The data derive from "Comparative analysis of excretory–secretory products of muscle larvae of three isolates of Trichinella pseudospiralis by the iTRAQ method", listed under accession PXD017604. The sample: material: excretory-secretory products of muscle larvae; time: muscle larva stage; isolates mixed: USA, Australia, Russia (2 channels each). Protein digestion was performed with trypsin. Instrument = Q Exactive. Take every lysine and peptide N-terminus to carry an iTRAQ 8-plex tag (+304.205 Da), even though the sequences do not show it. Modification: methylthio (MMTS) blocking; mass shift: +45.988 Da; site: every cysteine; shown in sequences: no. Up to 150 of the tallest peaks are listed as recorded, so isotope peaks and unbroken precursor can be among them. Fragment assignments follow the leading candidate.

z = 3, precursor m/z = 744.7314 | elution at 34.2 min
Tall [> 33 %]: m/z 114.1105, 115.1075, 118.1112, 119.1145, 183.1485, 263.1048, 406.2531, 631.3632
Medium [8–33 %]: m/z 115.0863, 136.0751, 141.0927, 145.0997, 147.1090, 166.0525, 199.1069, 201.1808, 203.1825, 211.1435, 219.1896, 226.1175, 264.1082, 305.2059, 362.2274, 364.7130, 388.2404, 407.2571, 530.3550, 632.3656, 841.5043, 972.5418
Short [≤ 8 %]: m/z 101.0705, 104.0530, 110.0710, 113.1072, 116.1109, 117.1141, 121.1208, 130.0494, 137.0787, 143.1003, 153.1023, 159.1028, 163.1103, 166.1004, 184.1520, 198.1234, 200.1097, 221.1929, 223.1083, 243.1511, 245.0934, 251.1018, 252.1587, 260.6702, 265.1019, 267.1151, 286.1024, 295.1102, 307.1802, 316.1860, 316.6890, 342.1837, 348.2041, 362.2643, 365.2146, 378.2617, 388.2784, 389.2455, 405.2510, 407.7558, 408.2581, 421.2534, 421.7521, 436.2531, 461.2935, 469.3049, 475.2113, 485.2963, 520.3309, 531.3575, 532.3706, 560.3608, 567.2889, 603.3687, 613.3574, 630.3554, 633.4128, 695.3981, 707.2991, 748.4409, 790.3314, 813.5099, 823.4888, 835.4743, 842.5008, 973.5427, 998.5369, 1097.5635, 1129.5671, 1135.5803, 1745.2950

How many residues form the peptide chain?
The peptide has 14 residues.

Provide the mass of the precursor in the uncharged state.
Applying (m/z − 1.00728) × 3 yields 2231.172 Da.

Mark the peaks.
166.0525 y1 +M(ox) | 263.1048 y2 +P | 695.3981 y3 +K | 348.2041 y3++ | 1097.5635 y7 | 406.2531 b1 +T | 631.3632 b3 +PQ | 841.5043 b5 +PI | 972.5418 b6 +M | 199.1069 y2-CH4SO | 245.0934 y2-H2O | 485.2963 b2-H2O | 613.3574 b3-H2O | 823.4888 b5-H2O | 378.2617 a1 | 603.3687 a3 | 813.5099 a5 | 183.1485 int PI-CO | 198.1234 int PQ-CO | 211.1435 int PI | 223.1083 int YS-CO | 226.1175 int PQ | 251.1018 int YS | 267.1151 int MY-CO | 295.1102 int MY | 342.1837 int PIM | 436.2531 int PQPI | 530.3550 int KP | 532.3706 int VK | 567.2889 int PQPIM | 707.2991 int PIMYSD | 748.4409 int DTVK | 101.0705 Imm-Q | 104.0530 Imm-M | 136.0751 Imm-Y | 113.1072 reporter ion | 114.1105 reporter ion | 115.1075 reporter ion | 116.1109 reporter ion | 117.1141 reporter ion | 118.1112 reporter ion | 119.1145 reporter ion | 121.1208 reporter ion | 137.0787 Imm-Y M+1 | 184.1520 int PI-CO M+1 | 200.1097 y2-CH4SO M+1 | 264.1082 y2 M+1 | 407.2571 b1 M+1 | 408.2581 b1 M+2 | 531.3575 int KP M+1 | 632.3656 b3 M+1 | 842.5008 b5 M+1 | 973.5427 b6 M+1

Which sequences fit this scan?
TPQPIMYSDTVKPM(ox), probability 99%